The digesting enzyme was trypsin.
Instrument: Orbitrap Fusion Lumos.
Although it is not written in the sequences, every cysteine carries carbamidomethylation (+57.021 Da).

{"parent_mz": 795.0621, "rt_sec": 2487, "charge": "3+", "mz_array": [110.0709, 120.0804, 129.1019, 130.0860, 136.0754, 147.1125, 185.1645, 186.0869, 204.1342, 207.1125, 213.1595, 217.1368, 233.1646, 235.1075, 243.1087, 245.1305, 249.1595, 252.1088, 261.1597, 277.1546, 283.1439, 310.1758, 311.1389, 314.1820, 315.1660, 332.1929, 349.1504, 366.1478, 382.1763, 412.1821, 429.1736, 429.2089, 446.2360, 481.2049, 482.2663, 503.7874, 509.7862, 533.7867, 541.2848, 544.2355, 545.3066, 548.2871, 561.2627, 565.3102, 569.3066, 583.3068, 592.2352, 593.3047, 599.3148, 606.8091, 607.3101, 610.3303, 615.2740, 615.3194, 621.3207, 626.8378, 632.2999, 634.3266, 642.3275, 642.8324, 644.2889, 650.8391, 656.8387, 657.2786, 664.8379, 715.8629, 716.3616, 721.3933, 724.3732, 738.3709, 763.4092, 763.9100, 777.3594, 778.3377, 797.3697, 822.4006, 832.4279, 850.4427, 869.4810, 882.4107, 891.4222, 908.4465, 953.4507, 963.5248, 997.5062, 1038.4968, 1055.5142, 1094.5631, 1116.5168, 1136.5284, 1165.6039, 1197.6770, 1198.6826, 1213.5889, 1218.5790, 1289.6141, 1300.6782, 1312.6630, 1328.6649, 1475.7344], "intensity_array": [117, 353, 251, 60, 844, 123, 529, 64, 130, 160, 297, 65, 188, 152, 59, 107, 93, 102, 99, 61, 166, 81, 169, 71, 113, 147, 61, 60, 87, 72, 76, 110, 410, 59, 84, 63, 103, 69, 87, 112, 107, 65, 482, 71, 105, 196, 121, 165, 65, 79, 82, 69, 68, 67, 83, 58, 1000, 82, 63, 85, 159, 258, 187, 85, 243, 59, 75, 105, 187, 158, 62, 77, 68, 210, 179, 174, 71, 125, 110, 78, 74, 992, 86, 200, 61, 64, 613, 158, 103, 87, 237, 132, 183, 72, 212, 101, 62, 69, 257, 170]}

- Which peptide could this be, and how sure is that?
  VLENHKELMAYFIYADNQGK
Assignment confidence: firm

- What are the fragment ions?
  110.0709 → immonium H
120.0804 → immonium F
129.1019 → y1-H2O
130.0860 → y1-NH3
136.0754 → immonium Y
147.1125 → y1
185.1645 → a2
186.0869 → internal QG
204.1342 → y2
207.1125 → internal AY-CO
213.1595 → b2
217.1368 → internal LM-CO
233.1646 → internal FI-CO
235.1075 → internal AY
243.1087 → internal NQ
245.1305 → internal LM
249.1595 → internal IY-CO
252.1088 → internal NH
261.1597 → internal FI
277.1546 → internal IY
283.1439 → internal YF-CO
311.1389 → internal YF
314.1820 → y3-H2O
315.1660 → y3-NH3
332.1929 → y3
366.1478 → internal MAY
382.1763 → internal AYF
429.1736 → internal ADNQ
429.2089 → y4-NH3
446.2360 → y4
482.2663 → b8 2+
544.2355 → y5-NH3
561.2627 → y5
565.3102 → a5
583.3068 → b10 2+
593.3047 → b5
615.2740 → y6-NH3
632.2999 → y6
664.8379 → b11 2+
721.3933 → b6
738.3709 → b12 2+
777.3594 → y7-H2O
778.3377 → y7-NH3
832.4279 → b7-H2O
850.4427 → b7
891.4222 → y8-NH3
908.4465 → y8
963.5248 → b8
1038.4968 → y9-NH3
1055.5142 → y9
1094.5631 → b9
1165.6039 → b10
1218.5790 → y10
1289.6141 → y11
1300.6782 → a11
1328.6649 → b11
1475.7344 → b12

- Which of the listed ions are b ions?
  b2, b5, b6, b7, b8, b9, b10, b11 and b12.

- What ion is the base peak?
  m/z 632.2999 is assigned as y6, that is, the last 6 residues (ADNQGK), charge 1+.